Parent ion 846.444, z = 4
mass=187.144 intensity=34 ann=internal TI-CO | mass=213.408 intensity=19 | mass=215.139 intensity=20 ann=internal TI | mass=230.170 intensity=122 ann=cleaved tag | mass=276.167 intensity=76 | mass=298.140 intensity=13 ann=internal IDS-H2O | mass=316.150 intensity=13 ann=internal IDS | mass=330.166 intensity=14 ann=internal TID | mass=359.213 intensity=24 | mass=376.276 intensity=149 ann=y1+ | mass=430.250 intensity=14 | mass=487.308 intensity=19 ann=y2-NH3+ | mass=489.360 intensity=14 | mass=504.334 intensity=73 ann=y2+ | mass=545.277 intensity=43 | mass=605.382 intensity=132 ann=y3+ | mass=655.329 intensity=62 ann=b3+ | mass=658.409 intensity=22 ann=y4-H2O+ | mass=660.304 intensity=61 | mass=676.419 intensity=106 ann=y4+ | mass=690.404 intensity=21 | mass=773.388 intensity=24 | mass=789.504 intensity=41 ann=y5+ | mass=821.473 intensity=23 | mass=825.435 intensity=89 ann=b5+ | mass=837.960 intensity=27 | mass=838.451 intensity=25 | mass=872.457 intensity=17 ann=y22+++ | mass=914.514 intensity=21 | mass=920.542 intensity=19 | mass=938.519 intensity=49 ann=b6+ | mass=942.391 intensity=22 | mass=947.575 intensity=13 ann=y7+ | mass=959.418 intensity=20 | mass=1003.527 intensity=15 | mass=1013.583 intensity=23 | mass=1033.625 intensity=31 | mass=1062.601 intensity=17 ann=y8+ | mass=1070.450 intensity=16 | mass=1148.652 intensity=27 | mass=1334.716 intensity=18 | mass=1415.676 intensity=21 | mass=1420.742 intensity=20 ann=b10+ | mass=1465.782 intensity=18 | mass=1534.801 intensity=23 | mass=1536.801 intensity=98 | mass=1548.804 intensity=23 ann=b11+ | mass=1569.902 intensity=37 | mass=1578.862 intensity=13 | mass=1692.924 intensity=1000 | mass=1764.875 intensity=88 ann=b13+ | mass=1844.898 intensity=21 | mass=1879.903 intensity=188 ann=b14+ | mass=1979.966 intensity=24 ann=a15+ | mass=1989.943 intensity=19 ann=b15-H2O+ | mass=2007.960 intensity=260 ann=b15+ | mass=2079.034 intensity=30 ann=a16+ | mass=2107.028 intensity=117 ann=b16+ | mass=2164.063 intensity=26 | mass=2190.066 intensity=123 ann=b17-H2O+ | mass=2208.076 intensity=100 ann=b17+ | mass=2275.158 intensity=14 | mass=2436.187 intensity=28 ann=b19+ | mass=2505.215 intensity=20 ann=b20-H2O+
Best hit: [TMT6plex]-YFDLGLPNRDQTDDQVTIDSALATQK[TMT6plex], firm
Theoretical neutral mass: 3381.7458 Da
Share of listed intensity explained: 52%
Bond coverage: 18 of 25
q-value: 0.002
Protein: Isocitrate dehydrogenase [NADP], mitochondrial (IDH2, P48735)
Protein's organism: Homo sapiens
Precursor neutral mass: 3381.747 Da
Residues whose order the peaks leave open: Y1-D3, P7-D10, T12-D13, S20-A21

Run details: Species of origin: Homo sapiens. Sample conditions: material: esophageal biopsy; multiplexed: Barrett's esophagus, paired adjacent normal and non-Barrett's control biopsies. Peptides were generated by digestion with trypsin. The instrument used was Q Exactive HF-X. Fragments with a clear isotope pattern were recalculated as singly charged ions.